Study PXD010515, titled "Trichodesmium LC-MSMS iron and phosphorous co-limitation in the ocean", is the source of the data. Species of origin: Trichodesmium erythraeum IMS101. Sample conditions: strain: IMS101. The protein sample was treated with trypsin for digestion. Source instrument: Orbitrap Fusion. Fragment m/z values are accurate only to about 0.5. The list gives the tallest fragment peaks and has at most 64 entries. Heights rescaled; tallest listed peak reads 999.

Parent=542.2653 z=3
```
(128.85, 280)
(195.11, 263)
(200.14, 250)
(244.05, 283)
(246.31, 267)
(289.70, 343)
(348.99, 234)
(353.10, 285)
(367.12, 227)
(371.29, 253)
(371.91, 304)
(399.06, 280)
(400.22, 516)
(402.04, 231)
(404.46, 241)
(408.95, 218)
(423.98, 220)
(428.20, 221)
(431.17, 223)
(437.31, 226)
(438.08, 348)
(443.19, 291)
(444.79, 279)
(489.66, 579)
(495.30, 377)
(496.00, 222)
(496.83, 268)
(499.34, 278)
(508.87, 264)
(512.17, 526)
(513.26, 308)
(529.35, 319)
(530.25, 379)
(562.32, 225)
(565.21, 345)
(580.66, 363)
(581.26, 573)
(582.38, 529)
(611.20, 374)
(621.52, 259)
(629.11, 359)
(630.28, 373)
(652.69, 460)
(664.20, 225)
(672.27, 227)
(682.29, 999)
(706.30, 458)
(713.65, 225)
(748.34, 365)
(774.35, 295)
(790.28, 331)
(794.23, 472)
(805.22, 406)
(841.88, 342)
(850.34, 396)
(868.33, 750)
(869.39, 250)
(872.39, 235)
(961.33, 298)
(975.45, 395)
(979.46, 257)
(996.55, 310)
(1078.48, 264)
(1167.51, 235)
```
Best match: KAQDSVQDATGTFEK
Posterior probability: 0.99
PTMs: none | Chemical formula: C68H109N19O27 | Theoretical neutral mass: 1623.7740 Da | Precursor error: +0.0 ppm | Cleavages seen: 8 of 14 | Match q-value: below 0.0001 | Source protein: Signal recognition particle receptor FtsY (ftsY, Q118A5) | Precursor neutral mass: 1623.774 Da | Order taken from the database: K1-A2, Q3-D4, G11-K15
Interpreted peaks:
```
(128.85, 280) <?>
(195.11, 263) <?>
(200.14, 250) <b2>
(244.05, 283) <?>
(246.31, 267) <?>
(289.70, 343) <?>
(348.99, 234) <?>
(353.10, 285) <?>
(367.12, 227) <?>
(371.29, 253) <?>
(371.91, 304) <?>
(399.06, 280) <?>
(400.22, 516) <?>
(402.04, 231) <?>
(404.46, 241) <?>
(408.95, 218) <?>
(423.98, 220) <?>
(428.20, 221) <b8-NH3²⁺ or b8-H2O²⁺>
(431.17, 223) <?>
(437.31, 226) <?>
(438.08, 348) <?>
(443.19, 291) <b4>
(444.79, 279) <?>
(489.66, 579) <?>
(495.30, 377) <?>
(496.00, 222) <?>
(496.83, 268) <?>
(499.34, 278) <?>
(508.87, 264) <?>
(512.17, 526) <b5-H2O>
(513.26, 308) <?>
(529.35, 319) <?>
(530.25, 379) <b5>
(562.32, 225) <?>
(565.21, 345) <?>
(580.66, 363) <?>
(581.26, 573) <y5>
(582.38, 529) <?>
(611.20, 374) <?>
(621.52, 259) <?>
(629.11, 359) <?>
(630.28, 373) <?>
(652.69, 460) <?>
(664.20, 225) <y6-H2O>
(672.27, 227) <?>
(682.29, 999) <y6>
(706.30, 458) <?>
(713.65, 225) <y13²⁺>
(748.34, 365) <?>
(774.35, 295) <?>
(790.28, 331) <?>
(794.23, 472) <?>
(805.22, 406) <?>
(841.88, 342) <?>
(850.34, 396) <?>
(868.33, 750) <y8>
(869.39, 250) <y8+i>
(872.39, 235) <b8>
(961.33, 298) <?>
(975.45, 395) <?>
(979.46, 257) <?>
(996.55, 310) <y9>
(1078.48, 264) <y10-NH3>
(1167.51, 235) <?>
```